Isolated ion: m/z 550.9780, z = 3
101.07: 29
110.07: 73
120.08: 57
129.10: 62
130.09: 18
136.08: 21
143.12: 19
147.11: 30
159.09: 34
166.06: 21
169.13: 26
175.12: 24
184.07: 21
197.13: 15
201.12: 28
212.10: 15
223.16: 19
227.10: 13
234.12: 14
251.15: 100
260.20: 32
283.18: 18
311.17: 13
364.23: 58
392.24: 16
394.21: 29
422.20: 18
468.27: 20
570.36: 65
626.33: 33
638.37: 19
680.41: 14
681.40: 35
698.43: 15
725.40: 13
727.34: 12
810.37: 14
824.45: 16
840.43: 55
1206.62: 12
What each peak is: y1 +K = 147.11; y2 +L = 260.20; y6 = 570.36; y7 +Q = 698.43; b2 +IH = 251.15; b3 +L = 364.23; b5 +FD = 626.33; b6 +V = 725.40; b7 +D = 840.43; y1-H2O = 129.10; y1-NH3 = 130.09; y7-NH3 = 681.40; a2 = 223.16; internal PV-CO = 169.13; internal PV = 197.13; internal GGP = 212.10; internal GGPV = 311.17; imm Q = 101.07; imm H = 110.07; imm F = 120.08
Rank 1: IHLFDVDIQGGPVLK [0.99]
Formula: C77H123N19O21; Monoisotopic mass: 1649.9141 Da; Error: -1.2 ppm; Backbone bonds with an ion: 9 of 14; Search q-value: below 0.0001; Order not fixed by the main ion series: I1-H2, F4-D5, G10-V13

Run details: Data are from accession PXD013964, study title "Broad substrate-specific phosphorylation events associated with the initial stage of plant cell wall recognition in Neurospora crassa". The sample was sourced from Neurospora crassa. Sample conditions: strain: FGSC 2489; genotype: wild type; medium: Vogel's salts, pre-grown on 2% sucrose; treatment: D-galacturonic acid + L-rhamnose; dose: 1 mM each; time: 2 minute. The protease here was trypsin. Instrument | Q Exactive.